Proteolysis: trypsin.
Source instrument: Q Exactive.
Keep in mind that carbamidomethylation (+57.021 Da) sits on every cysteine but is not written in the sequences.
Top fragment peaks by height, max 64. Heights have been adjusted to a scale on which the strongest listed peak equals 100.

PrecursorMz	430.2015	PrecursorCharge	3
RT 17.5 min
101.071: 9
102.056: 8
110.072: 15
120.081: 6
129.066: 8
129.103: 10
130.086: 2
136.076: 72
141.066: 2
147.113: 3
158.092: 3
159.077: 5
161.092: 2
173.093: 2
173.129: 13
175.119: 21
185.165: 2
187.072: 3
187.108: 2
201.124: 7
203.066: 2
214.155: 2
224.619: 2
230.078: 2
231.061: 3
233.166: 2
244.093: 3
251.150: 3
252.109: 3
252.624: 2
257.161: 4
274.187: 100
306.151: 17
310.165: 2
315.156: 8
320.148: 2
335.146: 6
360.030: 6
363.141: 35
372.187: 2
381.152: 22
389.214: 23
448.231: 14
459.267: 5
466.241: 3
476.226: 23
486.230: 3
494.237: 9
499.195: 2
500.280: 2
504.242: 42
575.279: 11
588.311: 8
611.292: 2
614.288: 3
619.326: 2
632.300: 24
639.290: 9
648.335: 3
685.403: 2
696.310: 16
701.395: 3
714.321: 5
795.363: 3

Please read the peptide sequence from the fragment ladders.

The precursor ion (m/z 430.2015, charge 3+) has a neutral mass of 1287.583 Da.

The y series goes from the C-terminus, and its starting value is water plus a proton (19.018):
y1 175.119: +156.101 = R
y2 274.187: +99.068 = V
y3 389.214: +115.027 = D
y4 504.242: +115.028 = perhaps D
y5 575.279: +71.037 = A
y6 632.300: +57.021 = G
y7 795.363: +163.063 = Y
Intact peptide (MH+) less the final y ion: 493.23 = unidentified residues

b series, reading in from the N-terminus, initial value a proton (1.007):
b2 244.093: +243.086 = a gap that may be D + Q, or E + N, or G + W (this step gives no order)
b3 381.152: +137.059 = H
b4 494.237: +113.085 = L/I
b6 714.321: +220.084 = a gap that may be G + Y (this step gives no order)

Combined: {243.086}HLYGA{115.028}DVR. These steps give only the mass of each gap. Mass does not tell L from I, so L stands for either.

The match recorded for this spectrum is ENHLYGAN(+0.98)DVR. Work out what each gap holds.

243.086 Da is EN, whose residues add up to 243.086.
115.028 Da is N(+0.98), whose residues add up to 115.027.
Total: 1287.584 Da calculated, 1287.583 Da from the precursor.

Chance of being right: 0.99
Fragment annotation: 175.119 (y1), 274.187 (y2), 389.214 (y3), 504.242 (y4), 252.624 (y4^2), 575.279 (y5), 632.300 (y6), 795.363 (y7), 244.093 (b2), 381.152 (b3), 494.237 (b4), 714.321 (b6), 158.092 (y1-NH3), 257.161 (y2-NH3), 372.187 (y3-NH3), 486.230 (y4-H2O), 614.288 (y6-H2O), 363.141 (b3-H2O), 476.226 (b4-H2O), 639.290 (b5-H2O), 320.148 (b5-H2O^2), 696.310 (b6-H2O), 102.056 (a1), 466.241 (a4), 101.071 (int GA-CO), 129.066 (int GA), 159.077 (int AN(+0.98)-CO), 187.072 (int AN(+0.98)), 203.066 (int N(+0.98)D-CO), 231.061 (int N(+0.98)D), 251.150 (int HL), 252.109 (int NH), 110.072 (H immonium), 136.076 (Y immonium)